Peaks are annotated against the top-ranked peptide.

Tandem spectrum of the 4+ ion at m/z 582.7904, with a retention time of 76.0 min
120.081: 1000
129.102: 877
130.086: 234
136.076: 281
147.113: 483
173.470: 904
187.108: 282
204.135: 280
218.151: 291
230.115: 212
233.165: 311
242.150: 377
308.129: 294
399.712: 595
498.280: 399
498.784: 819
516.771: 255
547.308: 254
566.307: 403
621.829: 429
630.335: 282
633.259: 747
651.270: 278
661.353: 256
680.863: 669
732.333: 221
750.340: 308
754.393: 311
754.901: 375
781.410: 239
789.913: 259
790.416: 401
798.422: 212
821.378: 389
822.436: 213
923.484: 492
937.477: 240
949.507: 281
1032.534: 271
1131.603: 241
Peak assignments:
y1 +K	147.113
y2 +A	218.151
y10	1032.534
y10^2	516.771
y11 +V	1131.603
y11^2	566.307
y12^2 +Q	630.335
y13^2 +T	680.863
y14^2 +F	754.393
y15^2 +A	789.913
b5	651.270
b6 +V	750.340
b7 +A	821.378
y1-18	129.102
y1-17	130.086
y12-17^2	621.829
b5-18	633.259
b6-18	732.333
int. TQ	230.115
int. GAL	242.150
imm F	120.081
y14^2 M+1	754.901
y15^2 M+1	790.416
Ranking:
  K(+58.01)TC(+58.01)TTVAFTQVNSEDKGALAK (40%)
Neutral mass: 2327.132 Da

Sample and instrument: Sample organism: Homo sapiens. Sample details: material: immortalized podocytes, streptavidin pulldown; treatment: BioID bait Cdc42; genotype: wild type. Proteolytic enzyme: trypsin. Which instrument? Orbitrap Fusion.